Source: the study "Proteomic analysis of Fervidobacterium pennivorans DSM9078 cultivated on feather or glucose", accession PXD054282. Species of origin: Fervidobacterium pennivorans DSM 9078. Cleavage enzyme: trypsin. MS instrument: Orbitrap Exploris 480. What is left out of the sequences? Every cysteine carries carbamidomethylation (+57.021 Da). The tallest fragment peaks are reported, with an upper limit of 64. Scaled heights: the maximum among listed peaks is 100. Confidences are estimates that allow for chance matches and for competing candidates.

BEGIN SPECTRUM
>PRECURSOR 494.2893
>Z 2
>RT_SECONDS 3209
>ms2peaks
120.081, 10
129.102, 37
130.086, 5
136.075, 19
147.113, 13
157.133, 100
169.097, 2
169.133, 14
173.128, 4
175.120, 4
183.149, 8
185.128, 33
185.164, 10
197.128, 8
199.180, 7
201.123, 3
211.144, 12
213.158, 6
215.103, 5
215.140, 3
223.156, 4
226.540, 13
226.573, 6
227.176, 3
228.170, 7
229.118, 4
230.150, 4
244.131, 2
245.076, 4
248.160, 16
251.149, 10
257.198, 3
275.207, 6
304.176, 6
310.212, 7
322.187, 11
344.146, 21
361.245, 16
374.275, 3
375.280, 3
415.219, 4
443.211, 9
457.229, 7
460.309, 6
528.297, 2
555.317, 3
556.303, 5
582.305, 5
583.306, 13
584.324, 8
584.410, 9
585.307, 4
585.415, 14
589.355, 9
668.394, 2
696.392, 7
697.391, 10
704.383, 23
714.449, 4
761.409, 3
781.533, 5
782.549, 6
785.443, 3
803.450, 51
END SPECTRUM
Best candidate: AIVDEVLTK, 99%
Elemental formula: C44H78N10O15
Monoisotopic mass: 986.5648 Da
Error: -0.8 ppm
Share of listed intensity explained: 60%
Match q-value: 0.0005
Order not shown by the fragments: A1-I2
Peaks accounted for:
y1	147.113
y2	248.160
y3	361.245
y4	460.309
y5	589.355
y6	704.383
y7	803.450
b2	185.128
y1-H2O	129.102
y1-NH3	130.086
y2-H2O	230.150
y7-H2O	785.443
a2	157.133
internal IV-CO	185.164
internal LT-H2O	197.128
internal EV-CO	201.123
internal IV	213.158
internal VD	215.103
internal LT	215.140
internal EV	229.118
internal DE	245.076
internal VDE	344.146
internal VDEV	443.211
internal IVDE	457.229